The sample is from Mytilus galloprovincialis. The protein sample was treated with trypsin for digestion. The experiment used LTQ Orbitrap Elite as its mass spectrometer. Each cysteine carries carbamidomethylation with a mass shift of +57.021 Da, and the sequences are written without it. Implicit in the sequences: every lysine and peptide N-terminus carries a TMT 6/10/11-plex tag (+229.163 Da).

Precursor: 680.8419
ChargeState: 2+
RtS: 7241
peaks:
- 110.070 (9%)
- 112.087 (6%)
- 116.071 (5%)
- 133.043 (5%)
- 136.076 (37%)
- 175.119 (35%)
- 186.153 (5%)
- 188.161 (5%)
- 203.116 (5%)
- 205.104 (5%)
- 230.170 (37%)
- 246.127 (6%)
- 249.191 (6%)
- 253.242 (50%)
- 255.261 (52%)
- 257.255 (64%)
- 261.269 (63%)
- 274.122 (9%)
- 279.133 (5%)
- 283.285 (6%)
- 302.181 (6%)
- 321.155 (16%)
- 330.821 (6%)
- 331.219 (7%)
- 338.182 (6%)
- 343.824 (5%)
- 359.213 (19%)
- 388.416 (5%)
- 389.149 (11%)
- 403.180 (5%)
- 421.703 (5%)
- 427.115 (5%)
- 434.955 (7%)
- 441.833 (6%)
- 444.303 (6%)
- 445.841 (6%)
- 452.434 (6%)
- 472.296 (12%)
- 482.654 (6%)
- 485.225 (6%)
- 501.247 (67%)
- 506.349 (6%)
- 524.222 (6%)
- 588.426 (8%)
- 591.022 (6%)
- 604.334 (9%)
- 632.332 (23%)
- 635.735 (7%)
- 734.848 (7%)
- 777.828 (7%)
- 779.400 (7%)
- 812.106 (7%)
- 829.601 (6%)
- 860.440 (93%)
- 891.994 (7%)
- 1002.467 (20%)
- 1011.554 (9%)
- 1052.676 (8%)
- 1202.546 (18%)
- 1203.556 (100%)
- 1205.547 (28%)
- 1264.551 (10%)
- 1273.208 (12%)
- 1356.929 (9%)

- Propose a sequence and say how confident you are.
  ELCIDYYR
Probability: 98%
Other possibilities: none

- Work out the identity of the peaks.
  R-NH3 immonium at 112.087, C(cam) immonium at 133.043, Y immonium at 136.076, y1 at 175.119, whole tag at 230.170, y2-NH3 at 321.155, a1 at 331.219, y2 at 338.182, b1 at 359.213, int(CID) at 389.149, a2 at 444.303, b2 at 472.296, y3 at 501.247, a3 at 604.334, b3 at 632.332, b5 at 860.440, y7 at 1002.467

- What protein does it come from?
  EF-hand domain-containing protein (MGAL_10B007639, A0A8B6D2T9), residues 229 to 236; the same sequence is also encoded elsewhere (other genes: 1).

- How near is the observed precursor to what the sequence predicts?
  Error in ppm: -0.2 (calculated m/z 680.8421).

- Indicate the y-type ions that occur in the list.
  y1, y2, y3 and y7.

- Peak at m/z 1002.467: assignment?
  You are looking at y7 at m/z 1002.467, which corresponds to the last 7 residues (LCIDYYR), charge 1+.